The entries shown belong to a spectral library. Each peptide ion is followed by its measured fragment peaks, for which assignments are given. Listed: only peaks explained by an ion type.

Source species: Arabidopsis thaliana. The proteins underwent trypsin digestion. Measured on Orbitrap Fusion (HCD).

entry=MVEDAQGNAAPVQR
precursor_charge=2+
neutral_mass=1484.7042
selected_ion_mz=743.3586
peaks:
> 175.119 234 y(1)
> 203.121 636 a(2)
> 231.116 320 b(2)
> 499.300 945 y(4)
> 570.342 348 y(5)
> 755.422 425 y(7)
> 812.436 1000 y(8)
> 940.500 499 y(9)
> 1011.534 410 y(10)
> 1126.545 390 y(11)
> 1255.601 234 y(12)
END
Reliability: 99%

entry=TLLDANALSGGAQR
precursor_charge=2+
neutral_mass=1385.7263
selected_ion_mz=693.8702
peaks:
> 101.071 38 immonium Q
> 175.119 121 y(1)
> 186.087 32 int AN
> 187.144 1000 a(2)
> 197.128 49 b(2)-H2O
> 201.123 59 int LS
> 215.139 792 b(2)
> 229.118 130 int LD
> 301.116 52 int DAN
> 328.224 54 b(3)
> 414.197 53 int LDAN
> 425.239 42 b(4)-H2O
> 443.250 112 b(4)
> 488.259 329 y(5)
> 575.291 749 y(6)
> 681.356 46 b(7)-H2O
> 688.375 663 y(7)
> 759.413 466 y(8)
> 873.457 558 y(9)
> 944.492 521 y(10)
> 1042.484 73 y(11)-NH3
> 1059.521 799 y(11)
> 1155.581 104 y(12)-NH3
> 1172.603 476 y(12)
END
Reliability: 99%